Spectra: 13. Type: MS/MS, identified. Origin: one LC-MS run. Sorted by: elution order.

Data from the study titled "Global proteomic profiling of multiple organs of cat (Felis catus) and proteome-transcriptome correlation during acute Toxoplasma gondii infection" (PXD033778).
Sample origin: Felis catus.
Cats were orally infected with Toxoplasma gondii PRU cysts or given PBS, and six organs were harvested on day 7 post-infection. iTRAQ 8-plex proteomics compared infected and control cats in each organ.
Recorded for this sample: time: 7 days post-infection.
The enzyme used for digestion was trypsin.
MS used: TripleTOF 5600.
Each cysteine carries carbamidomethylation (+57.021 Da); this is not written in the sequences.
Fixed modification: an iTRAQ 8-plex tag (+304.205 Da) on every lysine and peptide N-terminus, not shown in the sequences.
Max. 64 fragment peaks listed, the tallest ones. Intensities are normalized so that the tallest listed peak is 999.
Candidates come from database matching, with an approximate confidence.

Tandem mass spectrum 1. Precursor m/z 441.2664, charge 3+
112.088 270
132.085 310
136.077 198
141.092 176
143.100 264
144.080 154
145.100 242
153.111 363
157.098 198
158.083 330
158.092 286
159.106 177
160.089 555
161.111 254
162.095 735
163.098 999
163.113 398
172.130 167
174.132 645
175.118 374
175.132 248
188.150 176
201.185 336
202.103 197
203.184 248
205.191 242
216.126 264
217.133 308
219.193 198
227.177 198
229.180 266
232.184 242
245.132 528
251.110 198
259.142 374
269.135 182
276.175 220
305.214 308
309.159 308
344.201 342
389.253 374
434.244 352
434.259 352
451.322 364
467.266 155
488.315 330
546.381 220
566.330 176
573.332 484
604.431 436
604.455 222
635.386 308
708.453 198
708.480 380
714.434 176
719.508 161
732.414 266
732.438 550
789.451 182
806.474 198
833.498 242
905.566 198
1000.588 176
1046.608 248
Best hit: ERPFVLTR - 99%
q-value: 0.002
Peak assignments: 732.438 is y6+, 573.332 is b2-NH3+, 259.142 is y2-NH3+, 389.253 is y3+, 175.118 is y1+, 434.259 is b1+, 488.315 is y4+, 305.214 is whole tag, 635.386 is y5+, 158.092 is y1-NH3+, 112.088 is Imm-R-NH3, 714.434 is y6-H2O+

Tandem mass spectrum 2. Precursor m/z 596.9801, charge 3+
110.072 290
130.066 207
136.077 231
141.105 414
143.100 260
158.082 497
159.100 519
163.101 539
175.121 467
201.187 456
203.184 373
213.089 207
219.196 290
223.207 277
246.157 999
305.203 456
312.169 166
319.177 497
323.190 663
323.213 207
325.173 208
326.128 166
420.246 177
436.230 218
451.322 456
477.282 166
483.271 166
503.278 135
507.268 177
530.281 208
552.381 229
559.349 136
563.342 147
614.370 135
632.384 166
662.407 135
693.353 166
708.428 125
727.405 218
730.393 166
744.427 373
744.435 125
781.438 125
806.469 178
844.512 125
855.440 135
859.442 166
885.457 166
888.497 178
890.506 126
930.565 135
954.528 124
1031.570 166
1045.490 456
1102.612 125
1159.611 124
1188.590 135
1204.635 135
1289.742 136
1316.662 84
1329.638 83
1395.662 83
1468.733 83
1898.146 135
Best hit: RPADWEAGQLDAR - 90%
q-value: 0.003
Peak assignments: 246.157 is y2+, 175.121 is y1+, 1045.490 is y9+, 744.427 is b4+, 727.405 is b4-NH3+, 530.281 is b6++, 859.442 is y8+, 730.393 is y7+

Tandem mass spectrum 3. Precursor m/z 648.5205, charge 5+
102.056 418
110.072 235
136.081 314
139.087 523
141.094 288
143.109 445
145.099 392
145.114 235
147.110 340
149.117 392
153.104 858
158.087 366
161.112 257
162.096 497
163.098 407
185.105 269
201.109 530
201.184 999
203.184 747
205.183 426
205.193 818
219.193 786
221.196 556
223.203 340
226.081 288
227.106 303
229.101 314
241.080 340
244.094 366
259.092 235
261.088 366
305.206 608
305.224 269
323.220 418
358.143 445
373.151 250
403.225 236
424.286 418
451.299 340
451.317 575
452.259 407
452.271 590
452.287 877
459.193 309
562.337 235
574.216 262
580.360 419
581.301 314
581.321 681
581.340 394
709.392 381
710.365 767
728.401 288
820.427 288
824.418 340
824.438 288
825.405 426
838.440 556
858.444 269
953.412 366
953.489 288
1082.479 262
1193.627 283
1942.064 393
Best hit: FEENEEPMETDQNAKEEEK - 99%
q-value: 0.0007
Peak assignments: 452.287 is b1+, 710.365 is b3+, 581.321 is b2+, 451.317 is y1+, 838.440 is y4+, 358.143 is internal-EPM, 580.360 is y2+, 424.286 is a1+, 709.392 is y3+, 824.418 is b4+, 459.193 is internal-PMET, 820.427 is y4-H2O+, 574.216 is internal-PMETD, 1082.479 is b6+

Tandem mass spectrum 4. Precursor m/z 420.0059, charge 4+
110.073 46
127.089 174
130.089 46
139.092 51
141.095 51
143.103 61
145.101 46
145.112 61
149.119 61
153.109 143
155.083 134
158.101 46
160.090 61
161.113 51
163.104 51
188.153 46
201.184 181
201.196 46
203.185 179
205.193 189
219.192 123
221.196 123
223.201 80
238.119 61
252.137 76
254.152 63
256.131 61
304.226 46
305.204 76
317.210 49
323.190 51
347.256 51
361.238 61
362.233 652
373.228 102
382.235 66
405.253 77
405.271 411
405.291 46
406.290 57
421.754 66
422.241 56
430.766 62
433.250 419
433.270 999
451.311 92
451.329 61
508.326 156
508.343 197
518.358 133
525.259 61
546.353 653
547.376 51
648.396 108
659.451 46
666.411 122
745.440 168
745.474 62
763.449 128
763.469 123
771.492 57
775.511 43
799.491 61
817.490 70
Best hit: GAILTGPPGTGK - 99%
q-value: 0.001
Peak assignments: 433.270 is b2+, 546.353 is b3+, 362.233 is b1+, 405.271 is a2+, 508.343 is y2+, 127.089 is internal-GP-CO, 745.440 is y5-H2O+, 155.083 is internal-GP, 518.358 is a3+, 763.469 is y5+, 666.411 is y4+, 648.396 is y4-H2O+, 373.228 is y5-H2O++, 451.311 is y1+, 252.137 is internal-GPP, 421.754 is y6-H2O++, 382.235 is y5++, 430.766 is y6++, 238.119 is internal-TGP-H2O, 256.131 is internal-TGP, 799.491 is b6-H2O+, 422.241 is y6-NH3++, 659.451 is b4+

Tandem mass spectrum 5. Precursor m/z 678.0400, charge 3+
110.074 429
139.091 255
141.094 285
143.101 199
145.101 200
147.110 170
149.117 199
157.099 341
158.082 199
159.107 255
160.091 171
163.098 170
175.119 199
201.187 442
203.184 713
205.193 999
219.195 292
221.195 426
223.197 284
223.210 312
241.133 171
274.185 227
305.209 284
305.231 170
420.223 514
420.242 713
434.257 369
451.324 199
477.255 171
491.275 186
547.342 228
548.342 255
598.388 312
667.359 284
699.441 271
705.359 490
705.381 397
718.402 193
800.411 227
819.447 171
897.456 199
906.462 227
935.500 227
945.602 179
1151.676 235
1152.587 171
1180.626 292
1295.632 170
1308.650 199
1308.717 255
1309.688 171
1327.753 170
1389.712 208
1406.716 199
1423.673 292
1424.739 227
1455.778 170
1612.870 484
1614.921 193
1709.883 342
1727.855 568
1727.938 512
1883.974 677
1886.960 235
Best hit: DGVELTREETFK - 98%
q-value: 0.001
Peak assignments: 420.242 is b1+, 1612.870 is y11+, 705.381 is b4+, 598.388 is y2+, 667.359 is b9++, 699.441 is y3+, 548.342 is a3+, 451.324 is y1+, 477.255 is b2+, 1327.753 is y8+

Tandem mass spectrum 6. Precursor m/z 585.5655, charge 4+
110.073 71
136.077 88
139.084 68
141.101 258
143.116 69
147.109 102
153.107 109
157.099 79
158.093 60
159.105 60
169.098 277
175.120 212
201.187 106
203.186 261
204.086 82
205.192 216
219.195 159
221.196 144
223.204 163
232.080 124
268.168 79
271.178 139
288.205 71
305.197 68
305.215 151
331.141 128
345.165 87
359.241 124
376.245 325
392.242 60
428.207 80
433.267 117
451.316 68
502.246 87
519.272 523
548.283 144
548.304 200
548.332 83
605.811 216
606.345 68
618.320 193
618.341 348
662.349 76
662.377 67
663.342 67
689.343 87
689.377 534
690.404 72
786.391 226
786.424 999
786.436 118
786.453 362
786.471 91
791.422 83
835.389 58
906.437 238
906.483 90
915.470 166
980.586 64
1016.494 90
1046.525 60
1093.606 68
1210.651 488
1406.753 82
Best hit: AGDKDDITEPAVCALR - 99%
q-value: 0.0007
Peak assignments: 786.424 is y7+, 689.377 is y6+, 519.272 is y4+, 1210.651 is b6+, 618.341 is y5+, 376.245 is b1+, 169.098 is internal-PA, 141.101 is internal-PA-CO, 175.120 is y1+, 548.304 is b3+, 915.470 is y8+, 305.215 is whole tag, 271.178 is y2-NH3+, 359.241 is y3+, 433.267 is b2+, 502.246 is y4-NH3+, 548.332 is internal-DK, 1406.753 is b8-H2O+, 268.168 is internal-PAV, 288.205 is y2+, 662.377 is b7++, 980.586 is b4+, 158.093 is y1-NH3+

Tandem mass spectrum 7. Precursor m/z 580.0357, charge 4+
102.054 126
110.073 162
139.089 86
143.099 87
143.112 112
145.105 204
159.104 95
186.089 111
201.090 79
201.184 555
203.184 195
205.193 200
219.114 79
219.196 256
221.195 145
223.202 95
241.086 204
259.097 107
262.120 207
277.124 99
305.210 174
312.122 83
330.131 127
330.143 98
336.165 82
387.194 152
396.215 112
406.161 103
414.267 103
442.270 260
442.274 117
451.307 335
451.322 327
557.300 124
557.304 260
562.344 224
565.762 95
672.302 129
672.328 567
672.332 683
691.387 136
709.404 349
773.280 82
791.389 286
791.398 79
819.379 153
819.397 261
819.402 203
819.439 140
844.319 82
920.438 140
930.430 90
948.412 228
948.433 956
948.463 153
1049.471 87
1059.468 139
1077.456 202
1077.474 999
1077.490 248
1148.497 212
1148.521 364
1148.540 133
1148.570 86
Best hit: HDDFEEAFNAQEEK - 99%
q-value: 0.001
Peak assignments: 1077.474 is b6+, 948.433 is b5+, 672.328 is b3+, 1148.521 is b7+, 709.404 is y3+, 451.322 is y1+, 819.397 is b4+, 442.270 is b1+, 562.344 is y2-H2O+, 110.073 is Imm-H, 920.438 is a5+, 1059.468 is b6-H2O+, 691.387 is y3-H2O+, 330.131 is internal-EEA, 102.054 is Imm-E, 557.300 is b2+, 406.161 is internal-FEE, 565.762 is b7-H2O++, 930.430 is b5-H2O+, 312.122 is internal-EEA-H2O, 791.398 is a4+

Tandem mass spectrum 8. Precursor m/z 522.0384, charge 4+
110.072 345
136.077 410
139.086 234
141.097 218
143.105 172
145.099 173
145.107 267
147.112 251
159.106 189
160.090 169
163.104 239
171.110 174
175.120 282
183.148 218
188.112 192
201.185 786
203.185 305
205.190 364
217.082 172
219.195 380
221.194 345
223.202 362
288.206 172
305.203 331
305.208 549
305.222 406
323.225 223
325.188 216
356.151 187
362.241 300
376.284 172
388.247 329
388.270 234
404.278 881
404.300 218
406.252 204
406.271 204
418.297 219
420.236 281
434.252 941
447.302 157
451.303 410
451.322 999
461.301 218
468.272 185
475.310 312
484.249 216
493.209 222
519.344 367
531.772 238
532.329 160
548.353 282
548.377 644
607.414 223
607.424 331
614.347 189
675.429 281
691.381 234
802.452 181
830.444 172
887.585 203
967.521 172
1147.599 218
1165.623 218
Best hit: TLTDEELADWKR - 90%
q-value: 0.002
Peak assignments: 519.344 is b2+, 607.424 is y2+, 175.120 is y1+, 406.252 is b1+

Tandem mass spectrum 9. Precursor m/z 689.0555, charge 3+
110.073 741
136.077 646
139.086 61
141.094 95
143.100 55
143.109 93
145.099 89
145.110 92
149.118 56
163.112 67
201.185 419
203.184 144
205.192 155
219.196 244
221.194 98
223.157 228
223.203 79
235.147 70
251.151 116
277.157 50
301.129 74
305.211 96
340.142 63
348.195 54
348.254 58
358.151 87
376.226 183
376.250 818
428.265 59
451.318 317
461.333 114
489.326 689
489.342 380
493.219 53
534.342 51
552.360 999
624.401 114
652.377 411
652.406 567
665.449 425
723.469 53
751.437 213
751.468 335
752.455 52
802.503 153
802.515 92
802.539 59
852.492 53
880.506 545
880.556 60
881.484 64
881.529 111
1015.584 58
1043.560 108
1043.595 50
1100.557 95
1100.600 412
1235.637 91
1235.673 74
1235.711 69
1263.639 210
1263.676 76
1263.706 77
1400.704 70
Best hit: AIYVEYGYHITK - 99%
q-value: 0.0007
Peak assignments: 552.360 is y2+, 376.250 is b1+, 110.073 is Imm-H, 489.326 is b2+, 136.077 is Imm-Y, 652.406 is b3+, 880.506 is b5+, 665.449 is y3+, 1100.600 is b7+, 751.468 is b4+, 451.318 is y1+, 1263.639 is b8+, 802.503 is y4+, 251.151 is internal-HI, 461.333 is a2+, 624.401 is a3+, 1043.560 is b6+, 305.211 is whole tag, 358.151 is internal-GYH, 301.129 is internal-YH, 1400.704 is b9+, 348.254 is a1+, 723.469 is a4+

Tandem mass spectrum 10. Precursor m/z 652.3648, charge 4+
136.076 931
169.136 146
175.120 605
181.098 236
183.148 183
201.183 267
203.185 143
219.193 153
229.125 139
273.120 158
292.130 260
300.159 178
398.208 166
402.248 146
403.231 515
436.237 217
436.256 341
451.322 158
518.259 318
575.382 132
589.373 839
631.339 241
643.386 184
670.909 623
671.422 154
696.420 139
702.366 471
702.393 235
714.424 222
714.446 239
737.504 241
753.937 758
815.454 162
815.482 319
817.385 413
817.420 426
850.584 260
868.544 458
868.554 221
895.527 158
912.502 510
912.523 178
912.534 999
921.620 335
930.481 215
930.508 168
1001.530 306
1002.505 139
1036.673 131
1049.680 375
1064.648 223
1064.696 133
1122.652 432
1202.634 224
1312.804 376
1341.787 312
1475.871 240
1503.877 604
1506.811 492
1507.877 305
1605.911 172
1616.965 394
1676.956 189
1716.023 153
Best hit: MKPVGGVNDVALDALDLDR - 99%
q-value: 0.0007
Peak assignments: 753.937 is b9++, 175.120 is y1+, 403.231 is y3+, 702.366 is y6+, 817.420 is y7+, 436.256 is b1+, 518.259 is y4+, 1001.530 is y9+, 631.339 is y5+, 868.554 is b2+, 930.481 is y8+, 1676.956 is b11+, 300.159 is internal-ALD, 1605.911 is b10+, 895.527 is b12++, 273.120 is y2-NH3+, 696.420 is b8++, 1064.696 is b4+

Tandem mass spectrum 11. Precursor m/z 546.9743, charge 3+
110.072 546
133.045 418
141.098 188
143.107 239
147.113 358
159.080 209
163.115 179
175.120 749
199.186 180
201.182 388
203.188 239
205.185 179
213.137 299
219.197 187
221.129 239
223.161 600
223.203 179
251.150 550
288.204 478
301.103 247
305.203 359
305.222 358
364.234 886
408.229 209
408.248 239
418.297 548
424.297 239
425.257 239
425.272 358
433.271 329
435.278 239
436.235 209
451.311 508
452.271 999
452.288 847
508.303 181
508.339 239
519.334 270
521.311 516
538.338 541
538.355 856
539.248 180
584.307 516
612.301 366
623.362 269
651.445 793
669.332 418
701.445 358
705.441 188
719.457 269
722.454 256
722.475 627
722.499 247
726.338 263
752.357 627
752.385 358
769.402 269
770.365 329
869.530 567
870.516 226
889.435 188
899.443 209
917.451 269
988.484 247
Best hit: FCGTFAILHIR - 99%
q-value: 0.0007
Peak assignments: 364.234 is internal-ILH, 452.288 is b1+, 175.120 is y1+, 722.475 is y6+, 752.357 is b4-H2O+, 869.530 is y7+, 110.072 is Imm-H, 538.338 is y4+, 521.311 is y4-NH3+, 584.307 is a2+, 288.204 is y2+, 669.332 is b3+, 612.301 is b2+, 213.137 is y3++, 917.451 is b5+, 988.484 is b6+, 425.257 is y3+, 435.278 is y7++, 408.229 is y3-NH3+, 899.443 is b5-H2O+, 705.441 is y6-NH3+

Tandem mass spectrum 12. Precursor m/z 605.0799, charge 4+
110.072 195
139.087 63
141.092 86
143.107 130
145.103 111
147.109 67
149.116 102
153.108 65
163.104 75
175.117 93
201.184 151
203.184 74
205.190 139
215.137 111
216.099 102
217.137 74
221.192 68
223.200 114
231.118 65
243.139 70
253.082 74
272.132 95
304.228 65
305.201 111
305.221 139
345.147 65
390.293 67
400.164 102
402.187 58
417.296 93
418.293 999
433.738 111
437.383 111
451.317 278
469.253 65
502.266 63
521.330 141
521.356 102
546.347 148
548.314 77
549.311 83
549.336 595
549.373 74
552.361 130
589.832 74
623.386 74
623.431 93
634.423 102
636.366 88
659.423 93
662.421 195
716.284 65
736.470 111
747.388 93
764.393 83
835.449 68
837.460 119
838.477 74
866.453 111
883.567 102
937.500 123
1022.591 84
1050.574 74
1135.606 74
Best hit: LMLESQEFDHFLATK - 99%
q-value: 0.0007
Peak assignments: 418.293 is b1+, 549.336 is b2+, 451.317 is y1+, 662.421 is b3+, 110.072 is Imm-H, 552.361 is y2+, 400.164 is internal-FDH, 634.423 is a3+, 883.567 is y5+, 1135.606 is b7+, 469.253 is internal-HFLA

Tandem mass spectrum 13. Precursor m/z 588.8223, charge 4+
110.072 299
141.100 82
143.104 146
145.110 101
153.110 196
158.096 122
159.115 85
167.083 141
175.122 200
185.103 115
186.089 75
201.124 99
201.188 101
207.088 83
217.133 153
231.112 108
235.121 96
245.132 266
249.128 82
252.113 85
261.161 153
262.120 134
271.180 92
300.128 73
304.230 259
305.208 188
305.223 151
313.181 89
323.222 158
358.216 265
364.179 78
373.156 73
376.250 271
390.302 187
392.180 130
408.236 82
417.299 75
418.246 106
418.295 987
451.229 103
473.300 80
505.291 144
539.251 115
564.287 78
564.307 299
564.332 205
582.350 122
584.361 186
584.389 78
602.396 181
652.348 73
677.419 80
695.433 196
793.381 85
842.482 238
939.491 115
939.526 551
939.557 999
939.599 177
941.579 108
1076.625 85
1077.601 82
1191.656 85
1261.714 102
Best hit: LPSVEFNANHPFLFFIR - 90%
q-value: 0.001
Peak assignments: 939.557 is y7+, 418.295 is b1+, 110.072 is Imm-H, 358.216 is internal-PFL, 175.122 is y1+, 695.433 is y5+, 390.302 is a1+, 602.396 is b3+, 505.291 is internal-PFLF, 158.096 is y1-NH3+, 582.350 is y4+, 418.246 is y3-NH3+, 1261.714 is y10+, 271.180 is y2-NH3+, 1076.625 is y8+, 408.236 is internal-FLF, 584.389 is b3-H2O+